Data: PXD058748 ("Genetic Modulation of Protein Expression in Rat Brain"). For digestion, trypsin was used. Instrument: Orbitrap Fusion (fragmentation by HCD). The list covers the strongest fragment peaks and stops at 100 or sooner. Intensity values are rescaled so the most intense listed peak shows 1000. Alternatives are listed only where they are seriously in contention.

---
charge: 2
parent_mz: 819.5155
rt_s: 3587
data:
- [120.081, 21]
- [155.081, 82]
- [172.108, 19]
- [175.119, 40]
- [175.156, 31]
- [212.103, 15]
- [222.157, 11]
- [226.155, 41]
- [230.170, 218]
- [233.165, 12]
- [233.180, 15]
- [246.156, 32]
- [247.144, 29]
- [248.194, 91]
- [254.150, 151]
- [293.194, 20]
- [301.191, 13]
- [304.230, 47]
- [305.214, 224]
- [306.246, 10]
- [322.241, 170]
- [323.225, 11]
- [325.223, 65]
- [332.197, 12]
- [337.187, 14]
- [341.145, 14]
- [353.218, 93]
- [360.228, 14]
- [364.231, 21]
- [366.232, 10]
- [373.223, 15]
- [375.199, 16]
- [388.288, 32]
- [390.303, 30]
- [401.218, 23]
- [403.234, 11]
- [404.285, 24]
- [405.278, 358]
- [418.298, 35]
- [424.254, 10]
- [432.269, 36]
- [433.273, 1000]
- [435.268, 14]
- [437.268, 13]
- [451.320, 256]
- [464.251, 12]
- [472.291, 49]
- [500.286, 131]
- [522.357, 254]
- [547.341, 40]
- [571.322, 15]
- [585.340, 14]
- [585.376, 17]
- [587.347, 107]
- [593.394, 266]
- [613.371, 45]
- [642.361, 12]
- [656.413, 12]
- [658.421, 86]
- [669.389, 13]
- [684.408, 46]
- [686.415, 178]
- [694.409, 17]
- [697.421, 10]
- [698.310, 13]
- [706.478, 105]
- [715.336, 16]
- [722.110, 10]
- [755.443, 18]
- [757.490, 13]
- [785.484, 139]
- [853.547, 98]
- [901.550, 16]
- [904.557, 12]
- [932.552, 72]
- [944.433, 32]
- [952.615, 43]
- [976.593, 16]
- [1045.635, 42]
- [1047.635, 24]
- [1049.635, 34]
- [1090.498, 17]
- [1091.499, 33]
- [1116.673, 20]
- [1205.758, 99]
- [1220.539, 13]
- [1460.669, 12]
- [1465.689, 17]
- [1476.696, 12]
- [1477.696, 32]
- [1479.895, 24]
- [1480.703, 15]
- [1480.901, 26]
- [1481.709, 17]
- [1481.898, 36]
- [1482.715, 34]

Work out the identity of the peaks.
| m/z | ion |
|---|---|
| 451.320 | y1 +K(+304.21) |
| 522.357 | y2 +A |
| 593.394 | y3 +A |
| 706.478 | y4 +I |
| 853.547 | y5 +F |
| 952.615 | y6 +V |
| 1205.758 | y9 +PGV |
| 433.273 | b1 +(+304.21)-Q |
| 587.347 | b3 +PG |
| 686.415 | b4 +V |
| 785.484 | b5 +V |
| 932.552 | b6 +F |
| 1045.635 | b7 +I |
| 1116.673 | b8 +A |
| 669.389 | b4-NH3 |
| 405.278 | a1 |
| 658.421 | a4 |
| 757.490 | a5 |
| 904.557 | a6 |
| 155.081 | int. PG |
| 247.144 | int. VF |
| 254.150 | int. PGV |
| 332.197 | int. FIA |
| 353.218 | int. PGVV |
| 360.228 | int. VFI |
| 403.234 | int. GVVF |
| 500.286 | int. PGVVF |
| 613.371 | int. PGVVFI |
| 120.081 | imm F |
| 305.214 | cleaved tag |

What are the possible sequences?
#1 (+304.21)-QPGVVFIAAK(+304.21) (0.99)
Probable co-eluting peptide: (+304.21)-IEFPMPNEEAR, charge 2, m/z 818.92; its peaks: y1 175.119, y2 246.156, y3 375.199, b2 547.341, b3 694.409, y6 715.336, y9 1090.498